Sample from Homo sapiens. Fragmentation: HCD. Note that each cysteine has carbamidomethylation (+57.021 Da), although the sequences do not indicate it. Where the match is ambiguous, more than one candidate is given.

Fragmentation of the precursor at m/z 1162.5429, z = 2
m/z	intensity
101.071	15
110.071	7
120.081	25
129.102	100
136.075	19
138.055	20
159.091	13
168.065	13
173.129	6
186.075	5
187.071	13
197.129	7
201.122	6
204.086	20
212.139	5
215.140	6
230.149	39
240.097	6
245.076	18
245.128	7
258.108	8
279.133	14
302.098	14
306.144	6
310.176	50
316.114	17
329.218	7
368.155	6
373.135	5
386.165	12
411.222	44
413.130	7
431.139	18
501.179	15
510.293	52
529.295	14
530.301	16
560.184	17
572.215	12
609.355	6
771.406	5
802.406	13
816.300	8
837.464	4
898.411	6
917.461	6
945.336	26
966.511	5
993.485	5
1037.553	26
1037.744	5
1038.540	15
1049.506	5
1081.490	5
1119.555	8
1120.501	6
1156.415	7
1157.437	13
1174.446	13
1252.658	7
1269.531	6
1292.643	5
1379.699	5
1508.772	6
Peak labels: immonium Q 101.07 | immonium Y 136.08 | b2 187.07 | int. GED 302.10 | y2 310.18 | b3 316.11 | int. VTK 329.22 | int. EQQ-H2O 368.16 | int. DEQ 373.14 | int. EQQ 386.17 | y3 411.22 | b4-H2O 413.13 | b4 431.14 | y4 510.29 | b5 560.18 | y5 609.36 | b7 816.30 | y7 837.46 | b8 945.34 | y8 966.51 | y9 1037.55 | b10 1174.45 | b11-H2O 1269.53 | y13 1508.77
Suggested sequence: (+42.01)-SGEDEQQEQTIAEDLVVTKY
Match probability: 99%
Modified residues: acetylation on the N-terminus; Formula: C98H154N24O41; Cleavages seen: 14 of 19; Source protein: Proliferation-associated protein 2G4 (PA2G4, Q9UQ80); Order taken from the database: S1-G2, Q9-T10, D14-L15, K19-Y20